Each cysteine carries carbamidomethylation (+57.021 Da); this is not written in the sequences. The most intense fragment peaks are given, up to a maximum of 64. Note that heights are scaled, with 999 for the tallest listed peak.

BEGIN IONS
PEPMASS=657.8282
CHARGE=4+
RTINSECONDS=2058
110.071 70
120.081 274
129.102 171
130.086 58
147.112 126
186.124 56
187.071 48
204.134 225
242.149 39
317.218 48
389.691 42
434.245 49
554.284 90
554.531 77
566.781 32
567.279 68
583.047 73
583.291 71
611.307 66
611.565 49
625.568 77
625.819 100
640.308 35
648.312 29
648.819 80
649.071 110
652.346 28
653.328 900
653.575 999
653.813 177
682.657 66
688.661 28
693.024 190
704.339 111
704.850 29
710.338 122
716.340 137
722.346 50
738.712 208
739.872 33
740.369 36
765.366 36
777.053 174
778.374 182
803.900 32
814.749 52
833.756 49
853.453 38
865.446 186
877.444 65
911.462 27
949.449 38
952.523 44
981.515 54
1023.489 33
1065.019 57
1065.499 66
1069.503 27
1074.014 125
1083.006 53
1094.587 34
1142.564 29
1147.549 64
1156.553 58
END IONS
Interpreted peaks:
m/z 147.112: y1
m/z 204.134: y2
m/z 317.218: y3
m/z 911.462: y8
m/z 739.872: y14^2
m/z 803.900: y15^2
m/z 693.024: y20^3
m/z 738.712: y21^3
m/z 777.053: y22^3
m/z 814.749: y23^3
m/z 833.756: y24^3
m/z 625.568: y24^4
m/z 187.071: b2
m/z 611.307: b12^2
m/z 688.661: b20^3
m/z 1083.006: b21^2
m/z 722.346: b21^3
m/z 1156.553: b22^2
m/z 129.102: y1-H2O
m/z 130.086: y1-NH3
m/z 186.124: y2-H2O
m/z 1065.499: y10-H2O
m/z 566.781: b11-H2O^2
m/z 1023.489: b20-H2O^2
m/z 1074.014: b21-H2O^2
m/z 1147.549: b22-H2O^2
m/z 653.328: p-H2O^4
m/z 653.575: p-NH3^4
m/z 110.071: imm. H
m/z 120.081: imm. F
m/z 625.819: y24^4 iso1
m/z 740.369: y14^2 iso1
Best candidate: EGIDHGVRGTQAPARGDQMSTFLGK, very high
PTMs: none; Formula: C110H178N36O37S; Mass error: -1.4 ppm; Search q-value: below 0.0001; Protein's organism: Mus musculus; Measured neutral mass: 2627.284 Da

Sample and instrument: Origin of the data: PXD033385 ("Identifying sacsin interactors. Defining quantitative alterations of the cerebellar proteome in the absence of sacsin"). The study's record names Homo sapiens and Mus musculus. Sample details: strain: C57BL/6; material: cerebellum; genotype: wild type; extract: whole tissue lysate (8 M urea); method: Orbitrap Exploris 480. Proteolytic enzyme: trypsin. Fragmented using HCD.